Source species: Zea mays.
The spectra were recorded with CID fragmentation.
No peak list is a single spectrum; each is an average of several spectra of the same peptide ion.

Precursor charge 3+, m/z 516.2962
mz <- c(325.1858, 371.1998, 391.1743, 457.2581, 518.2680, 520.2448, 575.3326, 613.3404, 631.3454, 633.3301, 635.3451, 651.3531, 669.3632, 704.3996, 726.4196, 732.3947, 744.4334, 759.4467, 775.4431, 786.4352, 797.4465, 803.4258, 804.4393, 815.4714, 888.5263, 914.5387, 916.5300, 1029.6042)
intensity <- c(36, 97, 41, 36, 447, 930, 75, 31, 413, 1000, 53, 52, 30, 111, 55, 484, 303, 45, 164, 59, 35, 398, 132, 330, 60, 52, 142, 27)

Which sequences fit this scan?
#1 RFTDIVALLFSHK | firm

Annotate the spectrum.
- y3, 371.1998
- y4, 518.2680
- y5, 631.3454
- y6, 744.4334
- y7, 815.4714
- y8, 914.5387
- b4, 520.2448
- b5, 633.3301
- b6, 732.3947
- b7, 803.4258
- b8, 916.5300
- b9, 1029.6042
- y5-18, 613.3404
- y6-18, 726.4196
- y7-18, 797.4465
- a6, 704.3996
- a7, 775.4431
- a8, 888.5263
- b7+i, 804.4393

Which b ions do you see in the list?
b4, b5, b6, b7, b8 and b9.

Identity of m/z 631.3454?
Ion: y5. m/z: 631.3454. Corresponds to the last 5 residues (LFSHK), charge 1+.